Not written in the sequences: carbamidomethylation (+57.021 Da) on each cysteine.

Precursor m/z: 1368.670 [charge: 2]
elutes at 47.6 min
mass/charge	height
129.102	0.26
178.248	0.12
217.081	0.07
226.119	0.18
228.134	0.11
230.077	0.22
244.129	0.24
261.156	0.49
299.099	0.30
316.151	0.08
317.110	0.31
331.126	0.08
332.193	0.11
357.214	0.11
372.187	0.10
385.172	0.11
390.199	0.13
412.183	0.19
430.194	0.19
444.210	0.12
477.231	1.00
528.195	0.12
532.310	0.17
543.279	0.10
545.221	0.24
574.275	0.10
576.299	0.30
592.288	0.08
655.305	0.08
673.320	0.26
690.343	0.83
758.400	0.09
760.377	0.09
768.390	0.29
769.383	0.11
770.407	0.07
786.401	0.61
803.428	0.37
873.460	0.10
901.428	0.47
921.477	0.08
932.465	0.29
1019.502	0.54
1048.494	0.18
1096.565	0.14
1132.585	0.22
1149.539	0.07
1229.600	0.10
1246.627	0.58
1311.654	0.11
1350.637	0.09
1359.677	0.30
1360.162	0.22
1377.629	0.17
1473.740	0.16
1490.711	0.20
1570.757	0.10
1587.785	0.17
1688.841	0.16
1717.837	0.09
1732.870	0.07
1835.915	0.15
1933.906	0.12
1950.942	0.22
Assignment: DNSLDKIDFTNNINLSEINVSENK (very high)
PTMs: none
Elemental formula: C115H186N32O45
Theoretical neutral mass: 2735.3250 Da
Explained intensity: 86%
Cleavages seen: 20 of 23
Measured neutral mass: 2735.325 Da
Marked peaks:
m/z 477.231: y4
m/z 690.343: y6
m/z 786.401: b7
m/z 1246.627: y11
m/z 1019.502: y9
m/z 261.156: y2
m/z 901.428: b8
m/z 803.428: y7
m/z 317.110: b3
m/z 299.099: b3-H2O
m/z 1359.677: prec-H2O++
m/z 576.299: y5
m/z 932.465: y8
m/z 768.390: b7-H2O
m/z 129.102: y1-H2O
m/z 673.320: b6
m/z 244.129: y2-NH3
m/z 545.221: b5
m/z 1360.162: prec-NH3++
m/z 1950.942: y17
m/z 1132.585: y10
m/z 230.077: b2
m/z 1490.711: b13
m/z 412.183: b4-H2O
m/z 430.194: b4
m/z 1048.494: b9
m/z 1587.785: y14
m/z 1377.629: b12
m/z 1688.841: y15
m/z 1835.915: y16
m/z 1096.565: y19++
m/z 390.199: y3
m/z 528.195: b5-NH3
m/z 444.210: int NLSE
m/z 1933.906: b17
m/z 228.134: int NI
m/z 357.214: int LDK
m/z 372.187: y3-H2O
m/z 1229.600: y11-NH3
m/z 758.400: a7
m/z 1717.837: b15
m/z 655.305: b6-H2O
m/z 331.126: int SEN
m/z 316.151: int SLD
m/z 217.081: int SE
m/z 1149.539: b10

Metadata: The analysed material came from Prevotella intermedia ATCC 25611 = DSM 20706. Experimental condition: strain: ATCC 25611. Cleaved with trypsin. Recorded on Orbitrap Fusion Lumos.